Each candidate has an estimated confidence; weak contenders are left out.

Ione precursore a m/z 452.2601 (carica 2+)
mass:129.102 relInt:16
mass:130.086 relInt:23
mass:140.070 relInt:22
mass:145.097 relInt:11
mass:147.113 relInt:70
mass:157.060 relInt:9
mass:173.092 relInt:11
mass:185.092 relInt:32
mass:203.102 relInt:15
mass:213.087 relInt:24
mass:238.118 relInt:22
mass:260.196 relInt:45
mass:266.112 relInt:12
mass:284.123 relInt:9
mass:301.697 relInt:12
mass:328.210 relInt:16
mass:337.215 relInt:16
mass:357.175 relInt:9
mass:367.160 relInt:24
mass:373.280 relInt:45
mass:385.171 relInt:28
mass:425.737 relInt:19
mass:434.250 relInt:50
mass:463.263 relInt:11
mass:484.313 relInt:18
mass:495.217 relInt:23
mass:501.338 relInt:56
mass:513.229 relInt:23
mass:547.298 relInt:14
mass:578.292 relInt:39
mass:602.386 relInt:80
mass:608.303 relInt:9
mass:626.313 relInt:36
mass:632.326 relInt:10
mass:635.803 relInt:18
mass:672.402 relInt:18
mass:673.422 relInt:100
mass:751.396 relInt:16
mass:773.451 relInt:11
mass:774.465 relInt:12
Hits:
1) Q(deam)TATQLLK 0.99
Mods: deamidation on Q1 | Chemical formula: C39H70N10O14 | Precursor mass error: -1.8 ppm | Cleavages seen: 7 of 7 | Protein match: Large ribosomal subunit protein eL8 (RPL7A, P62424) | Protein's organism: Homo sapiens | Stretches of unproven order: none
Interpreted peaks: 129.102 -> y1-H2O, 130.086 -> y1-NH3, 145.097 -> internal TA-CO, 147.113 -> y1, 173.092 -> internal TA, 203.102 -> a2, 213.087 -> b2-H2O, 260.196 -> y2, 284.123 -> b3-H2O, 301.697 -> y5^2, 328.210 -> y6-H2O^2, 337.215 -> y6^2, 373.280 -> y3, 385.171 -> b4-H2O, 484.313 -> y4-NH3, 501.338 -> y4, 513.229 -> b5-H2O, 602.386 -> y5, 626.313 -> b6-H2O, 673.422 -> y6, 774.465 -> y7

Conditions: The sample was prepared from Homo sapiens. Digestion enzyme: trypsin. The data were collected using HCD fragmentation.